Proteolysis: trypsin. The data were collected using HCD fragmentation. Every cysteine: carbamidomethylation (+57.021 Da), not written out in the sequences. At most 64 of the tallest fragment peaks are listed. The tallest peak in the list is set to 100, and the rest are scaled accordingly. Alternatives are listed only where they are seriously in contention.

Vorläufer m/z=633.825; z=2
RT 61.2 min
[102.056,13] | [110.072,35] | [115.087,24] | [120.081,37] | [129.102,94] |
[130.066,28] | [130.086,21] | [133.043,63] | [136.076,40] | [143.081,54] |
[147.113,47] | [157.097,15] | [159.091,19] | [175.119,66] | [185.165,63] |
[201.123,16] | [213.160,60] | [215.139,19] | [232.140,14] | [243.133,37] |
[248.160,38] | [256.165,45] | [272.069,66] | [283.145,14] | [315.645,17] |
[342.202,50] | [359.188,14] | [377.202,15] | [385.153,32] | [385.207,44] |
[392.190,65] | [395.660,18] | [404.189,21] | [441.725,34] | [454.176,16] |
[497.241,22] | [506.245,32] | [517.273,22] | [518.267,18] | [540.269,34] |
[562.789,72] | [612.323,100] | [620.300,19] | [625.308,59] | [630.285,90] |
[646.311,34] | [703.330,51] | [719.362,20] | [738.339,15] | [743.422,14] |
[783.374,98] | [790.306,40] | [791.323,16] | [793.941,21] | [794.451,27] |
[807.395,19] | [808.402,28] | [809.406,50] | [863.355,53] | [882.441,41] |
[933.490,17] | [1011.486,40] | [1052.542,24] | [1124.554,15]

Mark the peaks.
- Imm-E, 102.056
- Imm-H, 110.072
- a(1), 115.087
- b(1), 143.081
- y(1), 175.119
- b(2), 256.165
- int(LEV), 342.202
- b(3), 385.207
- y(6)(2+), 392.190
- y(7)(2+), 441.725
- y(8)-H2O(2+), 497.241
- y(8)(2+), 506.245
- y(4), 517.273
- y(9)(2+), 562.789
- prec-NH3(2+), 625.308
- y(5), 646.311
- y(6), 783.374
- y(7), 882.441
- y(8), 1011.486

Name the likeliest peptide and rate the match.
(carb)-VLEVHENLDR (confidence 99%)